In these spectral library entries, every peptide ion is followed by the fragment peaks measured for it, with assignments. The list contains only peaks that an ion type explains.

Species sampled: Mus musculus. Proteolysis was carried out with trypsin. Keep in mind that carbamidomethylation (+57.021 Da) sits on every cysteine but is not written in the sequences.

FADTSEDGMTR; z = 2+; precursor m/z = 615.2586
175.119   100 = y1 | 120.081   76 = imm(F) | 1011.405   42 = y9
191.117   38 = a2 | 896.375   24 = y8 | 464.227   23 = y4
795.330   19 = y7 | 219.112   18 = b2 | 579.255   15 = y5
708.299   12 = y6 | 158.092   10 = y1-NH3 | 1082.442   8 = y10
334.139   6 = b3 | 157.108   5 = y1-H2O | 112.087   5 = imm(R-NH3)
189.086   4 = int. TS | 994.384   4 = y9-NH3 | 407.203   4 = y3
217.080   3 = int. DT
Probability correct: 99%

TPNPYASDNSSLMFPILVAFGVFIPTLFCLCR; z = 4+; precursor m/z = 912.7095
1066.515   100 = y8 | 120.081   51 = imm(F) | 1116.450   20 = b11-H2O
324.227   19 = int. PIL | 533.763   16 = y8(2+) | 755.330   15 = y5
1247.547   13 = b12 | 1179.594   13 = y9 | 868.406   12 = y6
211.144   12 = int. PI | 1326.662   11 = y10 | 136.075   11 = imm(Y)
104.053   10 = imm(M) | 969.463   9 = y7 | 423.297   9 = int. PILV
183.149   9 = int. PI-CO | 1482.766   8 = y12 | 1378.572   8 = b13
1134.483   7 = b11 | 608.268   7 = y4 | 1049.490   6 = y8-NH3
1029.436   6 = b10-H2O | 494.335   6 = int. PILVA | 644.302   6 = b6
181.097   5 = b2-H2O | 175.119   5 = y1 | 171.113   5 = a2
1508.665   5 = b14-NH3 | 573.267   5 = b5 | 219.112   5 = int. AF
304.165   5 = int. FGV | 1360.597   5 = b13-H2O | 199.107   4 = b2
1700.866   4 = y14 | 846.365   4 = b8 | 1047.431   4 = b10
448.231   4 = y3
Probability correct: 98%

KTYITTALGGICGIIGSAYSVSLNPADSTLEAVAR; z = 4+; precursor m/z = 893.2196
1129.584   100 = y11 | 1243.627   31 = y12 | 961.492   28 = y9
565.296   25 = y11(2+) | 846.468   24 = y8 | 545.305   21 = y5
1006.555   20 = b10 | 1119.633   18 = b11 | 1443.749   18 = y14
1336.685   17 = b13 | 136.076   16 = imm(Y) | 658.391   15 = y6
416.262   14 = y4 | 246.156   12 = y2 | 1032.532   11 = y10
759.438   10 = y7 | 779.429   10 = b7 | 1449.784   10 = b14
284.125   10 = int. PAD | 133.043   9 = imm(C(cam)) | 331.144   8 = int. GIC
345.224   7 = y3 | 1111.573   6 = y11-H2O | 218.059   6 = int. CG
175.119   6 = y1 | 315.166   6 = int. SLN | 506.298   6 = b4
622.319   6 = y12(2+) | 659.843   6 = b13-H2O(2+) | 669.349   6 = b13(2+) iso1
169.097   6 = int. PA | 949.526   5 = b9 | 228.133   5 = int. LN
668.850   5 = b13(2+) | 141.102   5 = int. PA-CO | 173.128   5 = int. SL-CO
201.123   4 = int. SL | 607.345   4 = b5 | 1226.603   4 = y12-NH3
761.417   4 = b7-H2O
Probability correct: 99%

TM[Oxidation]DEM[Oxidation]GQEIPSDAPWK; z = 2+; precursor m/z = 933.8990
800.392   100 = y7 | 430.245   46 = y3 | 501.282   26 = y4
913.479   15 = y8 | 1227.601   13 = y11 | 284.139   13 = int. PW
249.090   12 = b2 | 364.117   12 = b3 | 1042.516   11 = y9
493.159   11 = b4 | 392.111   8 = int. M[Oxidation]DE | 300.118   7 = b3-CH4SO
333.192   7 = y2 | 954.313   6 = b8 | 256.144   6 = int. PW-CO
640.192   6 = b5 | 147.113   6 = y1 | 185.092   5 = b2-CH4SO
1003.401   5 = b9-CH4SO | 371.154   5 = int. PSDA | 616.305   5 = y5
475.147   5 = b4-H2O | 782.387   4 = y7-H2O | 1374.624   4 = y12
936.298   4 = b8-H2O | 1067.396   4 = b9 | 703.344   4 = y6
761.279   4 = b7-CH4SO | 333.123   4 = int. M[Oxidation]GQ | 129.102   3 = y1-H2O
825.271   3 = b7 | 374.100   3 = int. M[Oxidation]DE-H2O | 462.165   3 = int. EM[Oxidation]GQ
622.184   3 = b5-H2O | 1024.509   3 = y9-H2O | 654.288   3 = int. PSDAPW
1049.389   3 = b9-H2O | 412.232   3 = y3-H2O | 130.086   2 = y1-NH3
346.107   2 = b3-H2O | 1153.550   2 = y10-NH3 | 263.069   2 = int. M[Oxidation]D
Probability correct: 99%

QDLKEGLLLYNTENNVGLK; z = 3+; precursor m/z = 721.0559
136.076   100 = imm(Y) | 129.102   71 = y1-H2O | 988.504   36 = y9
147.113   30 = y1 | 874.464   27 = y8 | 971.479   21 = y9-NH3
1151.570   21 = y10 | 644.373   21 = y6 | 317.218   20 = y3
897.500   20 = b8 | 773.418   20 = y7 | 880.482   17 = b8-NH3
1134.541   16 = y10-NH3 | 130.086   13 = y1-NH3 | 1010.585   13 = b9
784.414   13 = b7 | 767.384   10 = b7-NH3 | 244.093   10 = b2
278.113   10 = int. YN | 101.071   10 = a1 | 970.489   9 = y9-H2O
260.196   9 = y2 | 530.331   8 = y5 | 216.098   8 = a2
416.287   7 = y4 | 486.248   7 = y9-NH3(2+) | 485.750   7 = y9-H2O(2+)
449.256   7 = b8(2+) | 357.175   6 = b3 | 199.180   6 = int. LL-CO
992.574   6 = b9-H2O | 227.175   5 = int. LL
Probability correct: 99%

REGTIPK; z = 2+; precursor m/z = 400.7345
129.102   100 = y1-H2O | 529.309   61 = a5 | 244.165   57 = y2
557.304   56 = b5 | 147.113   28 = y1 | 444.220   22 = b4
130.086   17 = y1-NH3 | 226.155   15 = y2-H2O | 102.055   7 = imm(E)
112.087   5 = imm(R-NH3) | 101.108   4 = imm(K) | 286.148   4 = b2
Probability correct: 95%